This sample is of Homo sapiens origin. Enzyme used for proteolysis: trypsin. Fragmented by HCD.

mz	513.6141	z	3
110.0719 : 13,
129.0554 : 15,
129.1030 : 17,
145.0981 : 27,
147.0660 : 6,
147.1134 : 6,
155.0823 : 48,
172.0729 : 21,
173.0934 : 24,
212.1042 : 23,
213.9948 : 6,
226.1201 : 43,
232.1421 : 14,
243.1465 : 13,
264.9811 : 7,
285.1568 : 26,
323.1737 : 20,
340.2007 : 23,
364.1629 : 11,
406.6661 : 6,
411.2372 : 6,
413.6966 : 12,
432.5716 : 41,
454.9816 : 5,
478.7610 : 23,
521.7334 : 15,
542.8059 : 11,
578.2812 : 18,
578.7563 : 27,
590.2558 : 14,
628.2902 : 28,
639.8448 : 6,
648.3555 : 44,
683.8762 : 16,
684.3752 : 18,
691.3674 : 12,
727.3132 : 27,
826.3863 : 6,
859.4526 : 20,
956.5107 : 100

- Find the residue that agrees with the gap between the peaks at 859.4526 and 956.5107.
  The residue mass of proline (P) is 97.0528, which matches the gap of 97.0581.

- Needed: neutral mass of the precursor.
  1537.820 Da. Working: subtract the proton mass 1.00728 from the m/z, then multiply by 3.

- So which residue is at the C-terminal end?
  K = lysine.

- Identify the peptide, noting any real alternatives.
  ATAPNKPPALSNTEK, firm

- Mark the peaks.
  147.1134,y1
578.2812,y5
691.3674,y6
859.4526,y8
956.5107,y9
478.7610,y9 2+
542.8059,y10 2+
648.3555,y12 2+
432.5716,y12 3+
683.8762,y13 2+
173.0934,b2
129.1030,y1-H2O
639.8448,y12-NH3 2+
155.0823,b2-H2O
226.1201,b3-H2O
323.1737,b4-H2O
145.0981,a2
212.1042,int PN
243.1465,int NK
340.2007,int PNK
411.2372,int APNK
684.3752,y13 2+ isotope